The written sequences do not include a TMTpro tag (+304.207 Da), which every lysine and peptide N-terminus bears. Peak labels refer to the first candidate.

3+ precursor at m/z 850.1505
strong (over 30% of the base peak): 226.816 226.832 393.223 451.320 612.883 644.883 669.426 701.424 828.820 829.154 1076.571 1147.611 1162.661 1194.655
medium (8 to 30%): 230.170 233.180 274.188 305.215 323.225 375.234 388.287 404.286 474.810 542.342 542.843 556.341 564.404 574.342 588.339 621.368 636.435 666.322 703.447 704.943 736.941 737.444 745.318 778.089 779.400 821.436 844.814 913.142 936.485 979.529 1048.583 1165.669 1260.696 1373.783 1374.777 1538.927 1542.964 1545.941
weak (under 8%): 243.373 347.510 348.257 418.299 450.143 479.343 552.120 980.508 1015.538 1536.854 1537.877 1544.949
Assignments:
393.223 → y(3)
666.322 → y(6)
779.400 → y(7)
979.529 → y(9)
1076.571 → y(10)
1147.611 → y(11)
1260.696 → y(12)
1373.783 → y(13)
1536.854 → y(14)
588.339 → b(4)²⁺
644.883 → b(5)²⁺
701.424 → b(6)²⁺
736.941 → b(7)²⁺
828.820 → prec-CH4SO³⁺
305.215 → tag ion
737.444 → b(7)²⁺+i
829.154 → prec-CH4SO³⁺+i
1374.777 → y(13)+i
Top hit: M(+15.99)KQYLIAPSILSADFAR
Estimated confidence: firm
Other candidates: none in contention
PTMs: oxidation on M1 | Calculated monoisotopic mass: 2547.4380 Da | Error: -3.3 ppm | Cleavages seen: 9 of 16 | Measured neutral mass: 2547.430 Da | Stretches of unproven order: M1-Q3, S9-I10, S12-D14, F15-R17

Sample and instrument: enzyme=trypsin. Spectra were acquired on Orbitrap Fusion Lumos.